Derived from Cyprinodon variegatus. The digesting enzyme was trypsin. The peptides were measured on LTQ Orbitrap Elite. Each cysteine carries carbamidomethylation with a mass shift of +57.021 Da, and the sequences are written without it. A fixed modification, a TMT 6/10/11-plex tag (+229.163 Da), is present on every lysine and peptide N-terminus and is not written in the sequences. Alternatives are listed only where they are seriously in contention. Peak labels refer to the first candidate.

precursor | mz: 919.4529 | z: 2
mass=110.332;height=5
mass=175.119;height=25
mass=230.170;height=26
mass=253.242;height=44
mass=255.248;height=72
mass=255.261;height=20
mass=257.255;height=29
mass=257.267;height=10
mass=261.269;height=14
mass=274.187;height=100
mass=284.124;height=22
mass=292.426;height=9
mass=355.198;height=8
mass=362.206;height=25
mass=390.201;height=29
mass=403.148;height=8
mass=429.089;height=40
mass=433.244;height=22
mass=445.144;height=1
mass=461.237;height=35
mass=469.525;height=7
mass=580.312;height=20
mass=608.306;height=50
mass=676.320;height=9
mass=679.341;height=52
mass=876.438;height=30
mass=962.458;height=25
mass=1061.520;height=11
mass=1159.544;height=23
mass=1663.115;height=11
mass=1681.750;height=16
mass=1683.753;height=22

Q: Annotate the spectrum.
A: 175.119 (y1+ +R) | 274.187 (y2+ +V) | 676.320 (y6+) | 876.438 (y8+ +VT) | 1159.544 (y11+ +PAD) | 390.201 (b1+ +C) | 461.237 (b2+ +A) | 608.306 (b3+ +F) | 679.341 (b4+ +A) | 962.458 (b7+ +PAD) | 1061.520 (b8+ +V) | 362.206 (a1+) | 433.244 (a2+) | 580.312 (a3+) | 284.124 (int. PAD) | 403.148 (int. SEAD) | 230.170 (whole tag)

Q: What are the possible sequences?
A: CAFAPADVTSEADVR
Est. probability: 99%

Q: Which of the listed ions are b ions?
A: b1, b2, b3, b4, b7 and b8.

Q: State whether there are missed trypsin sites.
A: Missed sites: 0.